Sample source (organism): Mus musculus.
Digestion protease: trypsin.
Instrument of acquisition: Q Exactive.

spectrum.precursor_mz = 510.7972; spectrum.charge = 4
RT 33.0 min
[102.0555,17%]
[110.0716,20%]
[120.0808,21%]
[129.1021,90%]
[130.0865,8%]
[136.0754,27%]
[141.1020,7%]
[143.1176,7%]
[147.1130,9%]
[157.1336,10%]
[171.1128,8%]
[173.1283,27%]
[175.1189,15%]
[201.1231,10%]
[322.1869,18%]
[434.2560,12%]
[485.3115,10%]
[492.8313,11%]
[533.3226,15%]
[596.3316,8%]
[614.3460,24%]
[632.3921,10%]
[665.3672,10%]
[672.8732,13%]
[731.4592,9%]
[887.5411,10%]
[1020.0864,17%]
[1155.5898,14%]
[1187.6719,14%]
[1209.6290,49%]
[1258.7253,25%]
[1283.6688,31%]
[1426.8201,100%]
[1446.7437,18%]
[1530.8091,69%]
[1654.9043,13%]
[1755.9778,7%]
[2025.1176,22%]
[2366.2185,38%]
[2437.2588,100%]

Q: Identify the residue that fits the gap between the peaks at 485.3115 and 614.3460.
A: Spacing 129.0345 -> glutamate (E), residue mass 129.0426.

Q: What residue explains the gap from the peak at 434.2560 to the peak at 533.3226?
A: Gap: 99.0666 | Match: valine (V) | Residue mass: 99.0684

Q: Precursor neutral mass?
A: The expression (m/z − 1.00728) × 4 evaluates to 2039.160 Da.

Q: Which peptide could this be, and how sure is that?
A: KTVGVEPAADGKGVVVVMKR (high)

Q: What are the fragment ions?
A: {"102.0555": "immonium E", "175.1189": "y1", "434.2560": "y3", "485.3115": "b5", "533.3226": "y4", "596.3316": "b6-H2O", "614.3460": "b6", "632.3921": "y5", "731.4592": "y6", "887.5411": "y8", "1187.6719": "y11", "1258.7253": "y12", "1426.8201": "y14", "1654.9043": "y16"}